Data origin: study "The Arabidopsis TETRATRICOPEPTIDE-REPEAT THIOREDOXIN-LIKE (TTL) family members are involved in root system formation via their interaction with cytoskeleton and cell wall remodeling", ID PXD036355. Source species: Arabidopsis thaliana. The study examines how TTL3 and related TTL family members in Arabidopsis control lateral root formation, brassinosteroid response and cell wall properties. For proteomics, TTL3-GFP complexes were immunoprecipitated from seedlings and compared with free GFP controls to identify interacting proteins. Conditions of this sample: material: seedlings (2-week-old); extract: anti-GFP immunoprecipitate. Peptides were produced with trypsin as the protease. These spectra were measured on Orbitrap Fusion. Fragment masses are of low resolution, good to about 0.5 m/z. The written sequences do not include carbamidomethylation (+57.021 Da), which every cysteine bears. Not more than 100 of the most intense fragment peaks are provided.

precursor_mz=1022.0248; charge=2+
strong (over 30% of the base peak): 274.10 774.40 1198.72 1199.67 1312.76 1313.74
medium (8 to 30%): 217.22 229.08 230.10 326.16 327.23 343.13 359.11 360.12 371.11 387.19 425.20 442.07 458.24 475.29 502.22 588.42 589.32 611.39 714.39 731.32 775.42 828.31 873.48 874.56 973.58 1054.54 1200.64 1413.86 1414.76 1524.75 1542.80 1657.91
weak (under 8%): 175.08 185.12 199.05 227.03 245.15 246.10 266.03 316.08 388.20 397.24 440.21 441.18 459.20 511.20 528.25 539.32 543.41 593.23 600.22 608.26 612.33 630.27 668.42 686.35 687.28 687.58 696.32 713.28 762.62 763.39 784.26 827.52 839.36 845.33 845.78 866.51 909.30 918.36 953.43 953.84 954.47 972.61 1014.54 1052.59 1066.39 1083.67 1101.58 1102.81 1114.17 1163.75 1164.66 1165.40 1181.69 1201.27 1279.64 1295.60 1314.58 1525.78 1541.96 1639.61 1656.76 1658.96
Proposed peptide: AAMLDQTNPEVVSVLN[+0.9840]NVK - 95%
Chemical formula: C87H147N23O31S
Precursor error: -0.2 ppm
Intensity explained: 49%
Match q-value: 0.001
Neutral mass: 2042.035 Da
Residues the ladder does not order: A1-M3, N17-K19
Ions assigned:
b3	274.10
y3-17	343.13
a4	359.11
y3	360.12
b4	387.19
y4-17	458.24
y4	475.29
b5	502.22
y5	588.42
b6	630.27
y6	687.28
b7-18	713.28
b7-17	714.39
b7	731.32
y7	774.40
y7 13C	775.42
b8-17	828.31
b8	845.33
y8	873.48
y9	972.61
y10-18	1083.67
y10	1101.58
y11-17	1181.69
y11	1198.72
y11 13C	1199.67
y12-17	1295.60
y12	1312.76
y13	1413.86
y14-17	1524.75
y14-17 13C	1525.78
y15	1656.76